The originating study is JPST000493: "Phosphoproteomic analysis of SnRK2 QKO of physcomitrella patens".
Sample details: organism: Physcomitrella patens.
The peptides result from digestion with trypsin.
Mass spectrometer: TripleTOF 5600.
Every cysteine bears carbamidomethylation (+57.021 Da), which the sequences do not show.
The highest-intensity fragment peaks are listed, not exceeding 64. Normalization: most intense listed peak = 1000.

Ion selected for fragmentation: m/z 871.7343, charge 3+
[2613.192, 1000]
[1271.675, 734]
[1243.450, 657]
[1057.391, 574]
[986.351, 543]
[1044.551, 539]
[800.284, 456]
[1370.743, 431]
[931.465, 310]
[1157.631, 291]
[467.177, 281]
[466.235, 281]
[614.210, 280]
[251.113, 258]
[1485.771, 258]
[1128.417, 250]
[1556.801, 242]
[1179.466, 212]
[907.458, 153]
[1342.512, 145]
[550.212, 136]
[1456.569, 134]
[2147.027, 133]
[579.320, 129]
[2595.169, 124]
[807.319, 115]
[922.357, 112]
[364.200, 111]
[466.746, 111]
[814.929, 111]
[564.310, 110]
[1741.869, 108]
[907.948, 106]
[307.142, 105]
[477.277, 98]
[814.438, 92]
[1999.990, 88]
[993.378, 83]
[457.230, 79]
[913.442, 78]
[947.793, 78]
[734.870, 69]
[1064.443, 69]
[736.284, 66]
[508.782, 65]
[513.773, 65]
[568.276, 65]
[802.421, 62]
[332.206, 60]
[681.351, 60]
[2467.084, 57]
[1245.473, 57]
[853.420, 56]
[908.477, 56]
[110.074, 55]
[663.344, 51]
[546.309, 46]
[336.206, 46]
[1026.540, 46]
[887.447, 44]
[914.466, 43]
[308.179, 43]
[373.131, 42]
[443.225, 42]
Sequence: [Acetyl]-AHIISHTEILNVDAADAWM[Oxidation]CCK
Probability correct: 99%
Modified residues: acetylation on the N-terminus and oxidation on M19
Molecular formula: C111H173N31O36S3
Monoisotopic mass: 2612.1822 Da
Precursor error: -0.4 ppm
Share of listed intensity explained: 84%
Bonds covered: 18 of 21
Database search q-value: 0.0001
Order not shown by the fragments: A1-H2, H6-T7, D16-A17
Peak assignments:
- 110.07: imm. H
- 251.11: b_2+
- 307.14: y_2+
- 336.21: a_3+
- 364.20: b_3+
- 457.23: b_8-H2O++
- 466.24: b_8++
- 467.18: y_3+
- 477.28: b_4+
- 513.77: b_9-H2O++
- 546.31: b_5-H2O+
- 550.21: y_4-CH4SO+
- 564.31: b_5+
- 579.32: b_10++
- 614.21: y_4+
- 734.87: b_13-NH3++
- 800.28: y_5+
- 802.42: b_7+
- 814.44: b_15++
- 907.46: b_17++
- 913.44: b_8-H2O+
- 922.36: y_7-CH4SO+
- 931.47: b_8+
- 986.35: y_7+
- 1026.54: b_9-H2O+
- 1044.55: b_9+
- 1057.39: y_8+
- 1128.42: y_9+
- 1157.63: b_10+
- 1243.45: y_10+
- 1271.68: b_11+
- 1342.51: y_11+
- 1370.74: b_12+
- 1456.57: y_12+
- 1485.77: b_13+
- 1556.80: b_14+
- 1999.99: b_18+
- 2147.03: b_19+
- 2467.08: b_21+
- 2613.19: prec+